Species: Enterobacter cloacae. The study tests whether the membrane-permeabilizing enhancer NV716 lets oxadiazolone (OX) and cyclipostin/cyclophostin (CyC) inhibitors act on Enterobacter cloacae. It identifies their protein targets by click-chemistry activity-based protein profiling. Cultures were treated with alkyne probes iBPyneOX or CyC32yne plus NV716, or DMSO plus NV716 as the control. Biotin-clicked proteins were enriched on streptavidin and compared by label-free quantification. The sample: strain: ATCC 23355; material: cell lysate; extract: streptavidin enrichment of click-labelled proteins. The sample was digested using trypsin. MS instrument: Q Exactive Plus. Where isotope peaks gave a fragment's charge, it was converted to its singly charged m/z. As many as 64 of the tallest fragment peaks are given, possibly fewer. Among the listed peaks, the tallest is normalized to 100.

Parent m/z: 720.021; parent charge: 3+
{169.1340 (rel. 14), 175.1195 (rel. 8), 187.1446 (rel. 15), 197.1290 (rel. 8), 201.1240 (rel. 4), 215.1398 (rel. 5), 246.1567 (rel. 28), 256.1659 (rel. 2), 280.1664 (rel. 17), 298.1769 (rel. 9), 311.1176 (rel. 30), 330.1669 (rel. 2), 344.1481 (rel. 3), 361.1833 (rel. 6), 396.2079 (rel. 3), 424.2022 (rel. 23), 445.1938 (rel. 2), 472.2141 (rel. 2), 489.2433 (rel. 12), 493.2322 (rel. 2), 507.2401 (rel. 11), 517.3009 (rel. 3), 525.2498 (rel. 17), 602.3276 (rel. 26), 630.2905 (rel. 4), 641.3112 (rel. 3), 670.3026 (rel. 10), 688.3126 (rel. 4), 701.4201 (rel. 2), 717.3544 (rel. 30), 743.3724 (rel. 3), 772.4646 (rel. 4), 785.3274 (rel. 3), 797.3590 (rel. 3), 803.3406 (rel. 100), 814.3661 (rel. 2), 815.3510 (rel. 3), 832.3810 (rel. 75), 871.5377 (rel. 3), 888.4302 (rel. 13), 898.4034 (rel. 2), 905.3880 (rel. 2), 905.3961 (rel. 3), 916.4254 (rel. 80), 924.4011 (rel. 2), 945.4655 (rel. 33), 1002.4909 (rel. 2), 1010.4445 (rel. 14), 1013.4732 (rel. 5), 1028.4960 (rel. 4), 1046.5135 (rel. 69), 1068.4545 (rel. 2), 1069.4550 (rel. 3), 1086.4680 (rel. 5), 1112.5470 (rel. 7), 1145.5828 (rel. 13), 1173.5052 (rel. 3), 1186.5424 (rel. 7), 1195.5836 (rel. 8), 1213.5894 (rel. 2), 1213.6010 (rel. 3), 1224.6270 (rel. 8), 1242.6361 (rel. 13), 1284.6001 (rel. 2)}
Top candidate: (+42.01)-MHITYDLPVTIDDIQDAR
Certainty: secure
Next best: none
Cleavages seen: 16 of 17; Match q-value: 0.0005; Taxon: Enterobacter cloacae; Measured neutral mass: 2157.041 Da; Residues whose order the peaks leave open: M1-H2
Identified fragments:
{169.1340 (rel. 14) "internal PV-CO", 175.1195 (rel. 8) "y1", 187.1446 (rel. 15) "internal IT-CO", 197.1290 (rel. 8) "internal PV", 201.1240 (rel. 4) "internal VT", 215.1398 (rel. 5) "internal IT", 246.1567 (rel. 28) "y2", 256.1659 (rel. 2) "?", 280.1664 (rel. 17) "internal PVT-H2O", 298.1769 (rel. 9) "internal PVT", 311.1176 (rel. 30) "b2", 330.1669 (rel. 2) "internal TID", 344.1481 (rel. 3) "internal IDD", 361.1833 (rel. 6) "y3", 396.2079 (rel. 3) "a3", 424.2022 (rel. 23) "b3", 445.1938 (rel. 2) "internal TIDD", 472.2141 (rel. 2) "y4-NH3", 489.2433 (rel. 12) "y4", 493.2322 (rel. 2) "internal ITYD", 507.2401 (rel. 11) "b8^2", 517.3009 (rel. 3) "?", 525.2498 (rel. 17) "b4", 602.3276 (rel. 26) "y5", 630.2905 (rel. 4) "?", 641.3112 (rel. 3) "internal PVTIDD", 670.3026 (rel. 10) "b5-H2O", 688.3126 (rel. 4) "b5", 701.4201 (rel. 2) "?", 717.3544 (rel. 30) "y6", 743.3724 (rel. 3) "?", 772.4646 (rel. 4) "?", 785.3274 (rel. 3) "b6-H2O", 797.3590 (rel. 3) "?", 803.3406 (rel. 100) "b6", 814.3661 (rel. 2) "y7-H2O", 815.3510 (rel. 3) "y7-NH3", 832.3810 (rel. 75) "y7", 871.5377 (rel. 3) "?", 888.4302 (rel. 13) "a7", 898.4034 (rel. 2) "?", 905.3880 (rel. 2) "?", 905.3961 (rel. 3) "?", 916.4254 (rel. 80) "b7", 924.4011 (rel. 2) "?", 945.4655 (rel. 33) "y8", 1002.4909 (rel. 2) "?", 1010.4445 (rel. 14) "?", 1013.4732 (rel. 5) "b8", 1028.4960 (rel. 4) "y9-H2O", 1046.5135 (rel. 69) "y9", 1068.4545 (rel. 2) "?", 1069.4550 (rel. 3) "?", 1086.4680 (rel. 5) "?", 1112.5470 (rel. 7) "b9", 1145.5828 (rel. 13) "y10", 1173.5052 (rel. 3) "?", 1186.5424 (rel. 7) "?", 1195.5836 (rel. 8) "b10-H2O", 1213.5894 (rel. 2) "b10", 1213.6010 (rel. 3) "?", 1224.6270 (rel. 8) "y11-H2O", 1242.6361 (rel. 13) "y11", 1284.6001 (rel. 2) "?"}